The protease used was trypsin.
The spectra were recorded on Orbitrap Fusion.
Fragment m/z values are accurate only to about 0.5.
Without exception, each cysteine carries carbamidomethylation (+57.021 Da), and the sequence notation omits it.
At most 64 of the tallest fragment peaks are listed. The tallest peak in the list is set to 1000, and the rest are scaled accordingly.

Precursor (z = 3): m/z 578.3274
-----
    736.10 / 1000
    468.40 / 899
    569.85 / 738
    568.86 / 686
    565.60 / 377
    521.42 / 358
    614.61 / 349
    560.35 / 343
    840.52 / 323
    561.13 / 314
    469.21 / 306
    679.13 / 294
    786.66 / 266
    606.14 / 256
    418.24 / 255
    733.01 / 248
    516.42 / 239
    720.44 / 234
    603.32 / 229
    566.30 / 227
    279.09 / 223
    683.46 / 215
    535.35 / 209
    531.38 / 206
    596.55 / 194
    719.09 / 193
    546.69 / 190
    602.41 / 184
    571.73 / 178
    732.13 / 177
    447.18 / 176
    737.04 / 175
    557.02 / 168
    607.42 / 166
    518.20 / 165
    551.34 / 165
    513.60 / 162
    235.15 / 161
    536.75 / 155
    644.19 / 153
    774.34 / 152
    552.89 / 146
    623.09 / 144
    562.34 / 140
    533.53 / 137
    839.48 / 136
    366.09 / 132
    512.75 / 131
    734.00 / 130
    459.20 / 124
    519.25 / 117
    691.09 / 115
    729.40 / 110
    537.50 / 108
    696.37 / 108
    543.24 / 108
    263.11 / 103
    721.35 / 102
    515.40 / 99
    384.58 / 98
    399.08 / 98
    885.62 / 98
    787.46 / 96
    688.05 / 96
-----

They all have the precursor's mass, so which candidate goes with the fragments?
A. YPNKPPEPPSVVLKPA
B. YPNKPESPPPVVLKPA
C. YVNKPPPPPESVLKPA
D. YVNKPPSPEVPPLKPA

C. Series b and y, matched ions: 4 for A, 5 for B, 14 for C and 10 for D.

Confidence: 99%
Ions assigned:
235.15	a2
263.11	b2
560.35	b10^2
566.30	y11^2
602.41	b5
614.61	y6 or y12^2
679.13	y13^2
736.10	y14^2
840.52	y8